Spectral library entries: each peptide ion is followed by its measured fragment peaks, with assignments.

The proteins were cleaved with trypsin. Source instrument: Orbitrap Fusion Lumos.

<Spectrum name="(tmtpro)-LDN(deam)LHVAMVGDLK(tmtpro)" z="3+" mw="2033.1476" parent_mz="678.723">
<MZ>110.071 201.087 208.385 226.813 226.829 230.171 231.097 232.176 240.099 254.149 263.139 305.214 334.822 336.119 363.705 375.238 383.191 388.287 400.220 418.298 428.224 435.753 436.256 449.751 451.320 499.285 507.293 520.264 520.764 534.802 538.352 564.404 645.425 648.353 651.437 654.363 725.398 736.450 745.277 758.510 760.461 761.433 835.522 838.444 854.436 855.439 881.524 898.495 938.541 940.993 966.553 982.501 983.498 1022.509 1037.596 1039.523 1040.522 1093.608 1155.969 1195.616 1196.613 1199.623 1806.989 1837.250</MZ>
<height>0.45 0.09 0.06 0.45 0.64 0.15 0.16 0.08 0.07 0.07 0.13 0.21 0.07 0.07 0.15 0.06 0.06 0.10 0.13 0.12 0.13 0.14 0.17 0.64 1.00 0.39 0.22 0.30 0.35 0.29 0.97 0.18 0.38 0.36 0.42 0.49 0.50 0.33 0.07 0.24 0.07 0.69 0.18 0.08 0.26 0.36 0.26 0.07 0.10 0.07 0.09 0.08 0.15 0.07 0.12 0.24 0.35 0.09 0.09 0.07 0.16 0.25 0.07 0.07</height>
<label>"imm. H" "" "" "" "" "" "" "" "" "" "" "whole tag" "" "" "" "" "" "" "" "b1" "" "" "" "b5++" "y1" "b6++" "" "" "" "b7++" "" "y2" "" "b3" "" "" "" "y4" "" "" "" "b4" "y5" "" "" "" "" "b5" "" "" "y6" "" "" "" "y7" "" "" "" "" "" "" "" "" ""</label>
</Spectrum>
Posterior probability: 0.98

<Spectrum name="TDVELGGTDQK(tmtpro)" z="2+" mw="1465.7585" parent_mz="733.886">
<MZ>118.402 186.320 203.028 217.082 226.810 226.825 229.118 243.363 288.157 298.140 305.215 316.150 326.171 331.123 388.288 417.198 427.183 445.193 451.319 534.320 562.353 579.377 603.858 694.405 711.405 745.272 795.455 852.475 909.495 993.484 1022.582 1148.275</MZ>
<height>0.09 0.09 0.08 0.33 0.12 0.98 0.33 0.11 0.10 0.10 0.16 0.35 0.08 0.08 0.11 0.09 0.12 0.28 0.53 0.10 0.21 0.54 0.09 0.35 0.10 0.13 0.19 0.39 1.00 0.09 0.21 0.09</height>
<label>"" "" "" "b2" "" "" "internal-VE" "" "a3" "b3-H2O" "whole tag" "b3" "" "internal-GGTD" "" "a4" "b4-H2O" "b4" "y1" "" "y2-NH3" "y2" "" "y3" "" "" "y4" "y5" "y6" "" "y7" ""</label>
</Spectrum>
Posterior probability: 0.99